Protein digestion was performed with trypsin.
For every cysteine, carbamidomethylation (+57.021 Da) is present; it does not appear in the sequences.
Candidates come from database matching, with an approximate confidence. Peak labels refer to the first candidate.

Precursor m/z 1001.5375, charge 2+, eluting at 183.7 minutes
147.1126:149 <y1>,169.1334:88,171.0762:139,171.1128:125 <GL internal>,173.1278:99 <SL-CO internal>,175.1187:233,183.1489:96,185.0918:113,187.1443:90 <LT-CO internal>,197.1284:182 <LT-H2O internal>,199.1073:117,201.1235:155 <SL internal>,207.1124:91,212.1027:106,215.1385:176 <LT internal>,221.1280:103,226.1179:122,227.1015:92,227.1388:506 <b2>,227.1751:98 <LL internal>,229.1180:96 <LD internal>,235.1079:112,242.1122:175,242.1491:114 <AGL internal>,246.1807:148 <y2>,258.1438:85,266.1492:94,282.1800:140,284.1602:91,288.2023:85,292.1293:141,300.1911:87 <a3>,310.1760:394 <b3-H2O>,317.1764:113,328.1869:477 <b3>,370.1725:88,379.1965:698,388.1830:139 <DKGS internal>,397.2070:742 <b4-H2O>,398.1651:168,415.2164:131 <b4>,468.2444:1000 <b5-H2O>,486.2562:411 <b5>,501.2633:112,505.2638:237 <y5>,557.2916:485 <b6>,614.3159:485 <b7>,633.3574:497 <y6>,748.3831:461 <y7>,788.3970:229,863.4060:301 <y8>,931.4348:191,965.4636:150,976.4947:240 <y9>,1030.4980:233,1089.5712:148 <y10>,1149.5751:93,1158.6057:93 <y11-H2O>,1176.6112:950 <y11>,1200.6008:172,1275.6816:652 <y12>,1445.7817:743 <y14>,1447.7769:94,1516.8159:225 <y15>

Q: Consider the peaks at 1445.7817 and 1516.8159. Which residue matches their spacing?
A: Gap 71.0342: alanine (A), residue mass 71.0371.

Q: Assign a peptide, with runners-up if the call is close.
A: [Acetyl]-ALTSAAGLVSLLDDKGSDVK
P(correct): 99%